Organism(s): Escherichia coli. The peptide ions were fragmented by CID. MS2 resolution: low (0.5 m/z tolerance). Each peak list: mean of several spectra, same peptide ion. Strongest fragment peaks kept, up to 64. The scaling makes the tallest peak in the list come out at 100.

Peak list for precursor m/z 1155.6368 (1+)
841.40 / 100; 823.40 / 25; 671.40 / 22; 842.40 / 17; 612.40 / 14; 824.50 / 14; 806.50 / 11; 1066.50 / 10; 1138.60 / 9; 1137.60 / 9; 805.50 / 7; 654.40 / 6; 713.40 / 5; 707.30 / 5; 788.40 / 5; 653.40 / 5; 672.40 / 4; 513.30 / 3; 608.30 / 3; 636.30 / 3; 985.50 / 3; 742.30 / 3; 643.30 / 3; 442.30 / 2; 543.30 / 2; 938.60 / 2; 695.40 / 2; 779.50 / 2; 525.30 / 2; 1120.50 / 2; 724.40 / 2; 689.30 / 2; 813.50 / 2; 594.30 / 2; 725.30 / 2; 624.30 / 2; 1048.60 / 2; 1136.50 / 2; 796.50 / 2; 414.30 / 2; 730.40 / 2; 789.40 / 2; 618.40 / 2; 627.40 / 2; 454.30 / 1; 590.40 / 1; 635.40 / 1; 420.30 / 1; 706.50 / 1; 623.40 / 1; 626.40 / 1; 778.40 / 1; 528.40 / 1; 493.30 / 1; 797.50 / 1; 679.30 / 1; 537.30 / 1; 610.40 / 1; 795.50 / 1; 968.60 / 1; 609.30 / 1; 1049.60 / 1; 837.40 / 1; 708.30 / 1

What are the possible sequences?
GIKDVVTQPQA, 99%

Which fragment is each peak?
513.30 b5+
612.40 b6+
643.30 y6+
695.40 b7-H2O+
713.40 b7+
823.40 b8-H2O+
824.50 b8-H2O+ M+1
841.40 b8+
842.40 b8+ M+1
985.50 y9+
1066.50 b10+
1137.60 precursor-H2O+
1138.60 precursor-NH3+

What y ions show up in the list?
y6 and y9.

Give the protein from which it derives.
Outer membrane protein A (ompA, P0A910), residues 336 to 346.

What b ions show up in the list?
b5, b6, b7, b8 and b10.